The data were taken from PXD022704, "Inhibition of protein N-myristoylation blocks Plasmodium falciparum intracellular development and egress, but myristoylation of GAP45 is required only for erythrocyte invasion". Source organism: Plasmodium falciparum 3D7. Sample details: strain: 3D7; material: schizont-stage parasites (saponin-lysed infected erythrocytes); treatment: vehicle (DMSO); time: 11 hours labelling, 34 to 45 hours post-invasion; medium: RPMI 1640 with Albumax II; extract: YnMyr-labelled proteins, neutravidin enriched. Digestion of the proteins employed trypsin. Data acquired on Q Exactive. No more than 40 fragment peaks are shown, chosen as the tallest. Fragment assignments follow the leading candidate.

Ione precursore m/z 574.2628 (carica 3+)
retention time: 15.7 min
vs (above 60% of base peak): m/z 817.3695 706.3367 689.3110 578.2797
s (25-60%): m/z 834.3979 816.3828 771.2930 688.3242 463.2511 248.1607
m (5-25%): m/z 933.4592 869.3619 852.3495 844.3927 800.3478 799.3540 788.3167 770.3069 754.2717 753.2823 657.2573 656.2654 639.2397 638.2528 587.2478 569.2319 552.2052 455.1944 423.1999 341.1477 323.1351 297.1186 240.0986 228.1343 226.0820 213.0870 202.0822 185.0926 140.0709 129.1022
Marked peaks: 248.1607 = y2, 463.2511 = y4, 578.2797 = y5, 706.3367 = y6, 834.3979 = y7, 933.4592 = y8, 587.2478 = b5, 788.3167 = b7, 129.1022 = y1-H2O, 688.3242 = y6-H2O, 689.3110 = y6-NH3, 816.3828 = y7-H2O, 817.3695 = y7-NH3, 213.0870 = b2-H2O, 341.1477 = b3-H2O, 455.1944 = b4-H2O, 569.2319 = b5-H2O, 656.2654 = b6-H2O, 770.3069 = b7-H2O, 771.2930 = b7-NH3, 202.0822 = internal NS, 228.1343 = internal VQ
Peptide call: ETQNNSNVQQDSQTK
How sure: 0.99
Not ruled out: nothing close
PTMs: none
Formula: C66H109N23O31
Calculated monoisotopic mass: 1719.7660 Da
Precursor error: +0.3 ppm
Share of listed intensity explained: 80%
Backbone bonds with an ion: 7 of 14
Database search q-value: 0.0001